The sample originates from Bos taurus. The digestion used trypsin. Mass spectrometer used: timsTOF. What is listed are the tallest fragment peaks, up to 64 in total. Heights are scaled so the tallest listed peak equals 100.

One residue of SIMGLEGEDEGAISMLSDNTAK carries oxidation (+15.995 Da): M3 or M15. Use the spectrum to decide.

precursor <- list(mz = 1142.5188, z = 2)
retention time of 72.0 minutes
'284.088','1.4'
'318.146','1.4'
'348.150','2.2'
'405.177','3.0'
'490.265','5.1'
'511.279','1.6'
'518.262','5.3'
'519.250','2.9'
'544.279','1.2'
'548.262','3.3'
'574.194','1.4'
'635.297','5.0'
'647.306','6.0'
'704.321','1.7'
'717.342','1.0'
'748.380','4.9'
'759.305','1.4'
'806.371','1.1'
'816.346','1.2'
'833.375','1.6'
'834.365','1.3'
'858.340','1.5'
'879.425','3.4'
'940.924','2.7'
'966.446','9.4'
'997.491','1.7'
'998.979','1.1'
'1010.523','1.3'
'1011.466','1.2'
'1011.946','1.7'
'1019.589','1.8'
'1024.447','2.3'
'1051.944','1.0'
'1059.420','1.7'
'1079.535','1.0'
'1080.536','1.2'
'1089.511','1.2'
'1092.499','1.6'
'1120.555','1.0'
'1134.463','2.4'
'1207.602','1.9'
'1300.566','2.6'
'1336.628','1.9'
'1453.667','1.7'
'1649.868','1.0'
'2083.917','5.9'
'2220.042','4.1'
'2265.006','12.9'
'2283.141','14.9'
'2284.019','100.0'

M3 is the site: SIM(+15.99)GLEGEDEGAISMLSDNTAK. The ion evidence from b5 at 518.262, b6 at 647.306 and y9 at 966.446 matches a modified M3 and not a modification on M15.

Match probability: 99%
Peak annotations:
- y5, 548.262
- y6 +S, 635.297
- y7 +L, 748.380
- y8 +M, 879.425
- y9 +S, 966.446
- y10 +I, 1079.535
- y12 +GA, 1207.602
- y13 +E, 1336.628
- y20, 2083.917
- b4, 405.177
- b5 +L, 518.262
- b6 +E, 647.306
- b7 +G, 704.321
- b8 +E, 833.375
- b11 +DEG, 1134.463
- y14-H2O++, 717.342
- b10-H2O, 1059.420
- b13-H2O, 1300.566
- a5, 490.265
- p, 2284.019
- internal IM(+15.99)G, 318.146
- y10 iso1, 1080.536